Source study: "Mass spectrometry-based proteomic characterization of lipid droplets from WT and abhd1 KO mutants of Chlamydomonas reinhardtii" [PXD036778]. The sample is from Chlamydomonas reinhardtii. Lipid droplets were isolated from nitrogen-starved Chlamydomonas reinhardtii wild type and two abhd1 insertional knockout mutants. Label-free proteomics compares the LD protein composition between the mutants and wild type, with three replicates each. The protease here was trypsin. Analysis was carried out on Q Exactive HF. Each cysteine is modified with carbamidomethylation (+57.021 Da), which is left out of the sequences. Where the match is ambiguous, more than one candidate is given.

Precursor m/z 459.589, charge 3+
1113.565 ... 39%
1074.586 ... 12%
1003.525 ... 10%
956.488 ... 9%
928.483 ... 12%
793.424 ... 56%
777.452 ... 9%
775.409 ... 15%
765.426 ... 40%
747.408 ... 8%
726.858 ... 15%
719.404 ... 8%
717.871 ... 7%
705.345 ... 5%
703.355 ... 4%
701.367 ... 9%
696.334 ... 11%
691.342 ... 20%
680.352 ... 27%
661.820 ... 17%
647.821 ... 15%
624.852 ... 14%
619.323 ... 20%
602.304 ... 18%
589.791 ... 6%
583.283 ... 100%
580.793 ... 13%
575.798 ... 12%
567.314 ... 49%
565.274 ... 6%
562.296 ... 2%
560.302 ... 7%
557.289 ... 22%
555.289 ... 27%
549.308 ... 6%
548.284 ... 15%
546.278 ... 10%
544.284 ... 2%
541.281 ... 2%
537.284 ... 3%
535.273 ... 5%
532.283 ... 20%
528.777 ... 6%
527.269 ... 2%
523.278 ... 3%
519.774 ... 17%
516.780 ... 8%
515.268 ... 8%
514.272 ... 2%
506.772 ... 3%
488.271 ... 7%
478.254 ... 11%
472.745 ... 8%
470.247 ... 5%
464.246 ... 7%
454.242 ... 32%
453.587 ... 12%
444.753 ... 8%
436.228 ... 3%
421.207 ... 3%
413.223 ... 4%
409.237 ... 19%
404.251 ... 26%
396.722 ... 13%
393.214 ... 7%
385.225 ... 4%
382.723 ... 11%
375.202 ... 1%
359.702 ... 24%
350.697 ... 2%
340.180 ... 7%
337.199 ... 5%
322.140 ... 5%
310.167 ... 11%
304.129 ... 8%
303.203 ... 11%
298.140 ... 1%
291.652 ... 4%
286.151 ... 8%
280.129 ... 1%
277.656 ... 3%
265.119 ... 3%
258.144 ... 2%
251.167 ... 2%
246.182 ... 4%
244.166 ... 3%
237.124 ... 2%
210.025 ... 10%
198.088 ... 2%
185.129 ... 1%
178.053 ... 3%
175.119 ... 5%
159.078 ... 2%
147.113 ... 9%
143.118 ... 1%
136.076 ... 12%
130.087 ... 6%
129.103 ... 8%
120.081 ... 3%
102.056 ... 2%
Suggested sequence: QSVREPLYTGVK, 0.99
Modified residues: none
Monoisotopic mass: 1375.7460 Da
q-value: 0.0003
Neutral mass: 1375.745 Da
Residues the ladder does not order: S2-E5, P6-L7
Ion assignments:
147.113 → y1
246.182 → y2
303.203 → y3
404.251 → y4
567.314 → y5
777.452 → y7
624.852 → y11++
129.103 → y1-H2O
130.087 → y1-NH3
549.308 → y5-H2O
198.088 → b2-H2O
298.140 → b3-NH3
454.242 → b4-NH3
583.283 → b5-NH3
291.652 → b5-H2O++
340.180 → b6-H2O++
793.424 → b7-NH3
396.722 → b7-H2O++
956.488 → b8-NH3
478.254 → b8-H2O++
528.777 → b9-H2O++
1113.565 → b10-H2O
557.289 → b10-H2O++
453.587 → parent-H2O+++
159.078 → int. TG
237.124 → int. YT-CO
258.144 → int. TGV
265.119 → int. YT
286.151 → int. RE
304.129 → int. YTG-H2O
322.140 → int. YTG
421.207 → int. YTGV
102.056 → imm E
136.076 → imm Y